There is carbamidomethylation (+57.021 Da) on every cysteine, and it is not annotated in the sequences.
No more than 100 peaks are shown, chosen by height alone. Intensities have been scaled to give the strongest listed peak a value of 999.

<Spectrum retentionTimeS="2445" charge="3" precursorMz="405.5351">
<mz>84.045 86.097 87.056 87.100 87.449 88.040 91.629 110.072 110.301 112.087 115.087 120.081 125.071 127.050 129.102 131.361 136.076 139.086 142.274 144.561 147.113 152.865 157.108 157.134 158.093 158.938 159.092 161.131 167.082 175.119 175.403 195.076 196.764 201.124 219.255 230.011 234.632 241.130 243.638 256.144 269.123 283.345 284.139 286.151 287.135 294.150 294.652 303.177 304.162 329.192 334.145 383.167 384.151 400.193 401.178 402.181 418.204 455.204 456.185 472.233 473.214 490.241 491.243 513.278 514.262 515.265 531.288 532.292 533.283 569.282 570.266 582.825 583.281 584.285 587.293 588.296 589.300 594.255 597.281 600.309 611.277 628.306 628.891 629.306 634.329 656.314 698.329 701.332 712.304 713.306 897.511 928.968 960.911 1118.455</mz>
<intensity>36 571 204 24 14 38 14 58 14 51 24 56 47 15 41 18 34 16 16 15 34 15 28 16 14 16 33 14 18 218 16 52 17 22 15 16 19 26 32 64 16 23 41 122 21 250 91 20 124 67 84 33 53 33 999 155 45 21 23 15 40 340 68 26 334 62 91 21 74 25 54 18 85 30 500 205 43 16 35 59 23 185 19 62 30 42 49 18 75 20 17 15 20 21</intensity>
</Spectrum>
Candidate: REDINPWER (0.99)
Monoisotopic mass: 1213.5840 Da; Error: -0.4 ppm; Cleavages seen: 7 of 8
Identified fragments:
- 401.18: b3
- 86.10: imm. L/I
- 587.29: y4
- 490.24: y3
- 514.26: b4
- 294.15: y4^2+
- 175.12: y1
- 588.30: y4 M+1
- 87.06: imm. N
- 628.31: b5
- 402.18: b3 M+1
- 304.16: y2
- 286.15: b2
- 294.65: y4^2+ M+1
- 491.24: y3 M+1
- 256.14: PW-CO internal
- 629.31: b5 M+1
- 515.27: b4 M+1
- 600.31: a5
- 570.27: y4-NH3
- 384.15: b3-NH3
- 112.09: imm. R-NH3
- 589.30: y4 M+2
- 284.14: PW internal
- 473.21: y3-NH3
- 88.04: imm. D
- 84.05: imm. E-H2O
- 159.09: imm. W
- 383.17: b3-H2O
- 157.11: y1-H2O
- 569.28: y4-H2O
- 87.10: imm. L/I M+1
- 611.28: b5-NH3
- 287.14: y2-NH3
- 701.33: y5
- 269.12: b2-NH3
- 472.23: y3-H2O
- 158.09: y1-NH3

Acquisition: In terms of species, the sample is from Dicentrarchus labrax. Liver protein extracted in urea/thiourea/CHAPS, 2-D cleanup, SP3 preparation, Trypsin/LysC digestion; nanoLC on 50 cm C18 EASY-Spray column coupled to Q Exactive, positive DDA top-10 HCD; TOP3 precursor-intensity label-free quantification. Proteolysis: trypsin. Mass spectrometer used: Q Exactive.